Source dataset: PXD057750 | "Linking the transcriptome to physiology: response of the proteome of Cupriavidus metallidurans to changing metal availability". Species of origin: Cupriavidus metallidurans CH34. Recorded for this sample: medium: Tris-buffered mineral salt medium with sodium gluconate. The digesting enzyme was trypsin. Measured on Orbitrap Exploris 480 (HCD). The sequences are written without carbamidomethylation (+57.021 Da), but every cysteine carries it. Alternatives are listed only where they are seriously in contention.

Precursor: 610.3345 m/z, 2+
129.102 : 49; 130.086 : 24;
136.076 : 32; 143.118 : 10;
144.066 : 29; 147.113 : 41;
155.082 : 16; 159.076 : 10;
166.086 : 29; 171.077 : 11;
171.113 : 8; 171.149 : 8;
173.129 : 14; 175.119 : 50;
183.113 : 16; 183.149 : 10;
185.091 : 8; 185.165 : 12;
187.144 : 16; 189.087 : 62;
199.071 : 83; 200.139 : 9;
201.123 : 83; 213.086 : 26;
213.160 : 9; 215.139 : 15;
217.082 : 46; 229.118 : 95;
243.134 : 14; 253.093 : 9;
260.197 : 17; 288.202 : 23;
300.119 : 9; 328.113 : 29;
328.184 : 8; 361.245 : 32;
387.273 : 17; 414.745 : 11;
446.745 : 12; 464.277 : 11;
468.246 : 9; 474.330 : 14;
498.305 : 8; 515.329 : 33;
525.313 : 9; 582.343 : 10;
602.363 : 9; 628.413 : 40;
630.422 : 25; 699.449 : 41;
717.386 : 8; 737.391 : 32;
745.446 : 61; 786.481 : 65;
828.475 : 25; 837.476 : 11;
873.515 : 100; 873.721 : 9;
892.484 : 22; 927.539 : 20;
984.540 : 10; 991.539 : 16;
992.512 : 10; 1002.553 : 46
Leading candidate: VEVM[Oxidation]N[Deamidated]GVITLK [0.99]
Modifications: oxidation on M4 and deamidation on N5
Theoretical neutral mass: 1218.6530 Da
Error: +1.2 ppm
Explained intensity: 31%
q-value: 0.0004
Source protein: Diaminopimelate epimerase (dapF, Q1LS37)
Protein positions: 99-109
Organism: Cupriavidus metallidurans
Observed mass: 1218.654 Da
Ion assignments:
229.118 → b2
201.123 → a2
745.446 → y7
129.102 → y1-H2O
147.113 → y1
361.245 → y3
630.422 → y6
130.086 → y1-NH3
892.484 → y8
260.197 → y2
991.539 → y9
474.330 → y4
446.745 → y8²⁺
414.745 → y8-CH4SO²⁺
328.184 → b3